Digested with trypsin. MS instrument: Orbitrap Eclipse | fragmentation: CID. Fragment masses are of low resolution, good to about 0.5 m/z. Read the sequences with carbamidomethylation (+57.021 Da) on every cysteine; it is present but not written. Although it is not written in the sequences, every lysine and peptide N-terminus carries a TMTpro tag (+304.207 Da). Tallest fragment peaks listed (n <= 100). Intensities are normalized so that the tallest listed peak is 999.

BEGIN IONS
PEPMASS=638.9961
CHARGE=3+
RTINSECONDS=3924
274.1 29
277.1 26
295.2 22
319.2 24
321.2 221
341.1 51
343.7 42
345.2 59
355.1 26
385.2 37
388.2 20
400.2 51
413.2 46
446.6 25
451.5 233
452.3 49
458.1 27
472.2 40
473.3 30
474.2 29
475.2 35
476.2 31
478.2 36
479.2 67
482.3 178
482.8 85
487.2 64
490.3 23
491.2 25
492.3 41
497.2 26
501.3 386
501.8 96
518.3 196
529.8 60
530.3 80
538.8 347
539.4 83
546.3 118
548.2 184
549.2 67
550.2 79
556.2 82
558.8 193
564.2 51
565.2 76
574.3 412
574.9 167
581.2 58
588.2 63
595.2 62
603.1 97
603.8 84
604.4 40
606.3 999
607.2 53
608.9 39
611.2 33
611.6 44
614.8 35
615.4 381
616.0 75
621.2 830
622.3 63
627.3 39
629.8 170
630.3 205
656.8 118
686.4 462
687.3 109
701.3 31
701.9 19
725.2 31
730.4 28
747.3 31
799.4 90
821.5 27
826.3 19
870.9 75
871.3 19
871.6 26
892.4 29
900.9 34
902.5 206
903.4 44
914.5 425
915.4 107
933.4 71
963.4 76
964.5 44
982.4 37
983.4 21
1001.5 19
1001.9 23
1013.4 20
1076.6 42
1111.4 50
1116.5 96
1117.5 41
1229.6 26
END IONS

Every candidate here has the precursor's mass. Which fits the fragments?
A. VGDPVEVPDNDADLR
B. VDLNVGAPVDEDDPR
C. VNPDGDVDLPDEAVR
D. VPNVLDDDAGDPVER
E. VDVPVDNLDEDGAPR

Candidate C. Match counts for b and y ions: 4 for A, 4 for B, 19 for C, 3 for D and 2 for E.

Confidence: 99%
Labelled peaks:
274.1	y2
345.2	y3
400.2	y7^2+
501.3	b7^2+
518.3	b2
558.8	b8^2+
606.3	b9-H2O^2+
615.4	b3 or b9^2+
686.4	y6
687.3	y6 isotope
730.4	b4
799.4	y7
902.5	b6
903.4	b6 isotope
914.5	y8
915.4	y8 isotope
1001.5	b7
1013.4	y9
1116.5	b8
1117.5	b8 isotope
1229.6	b9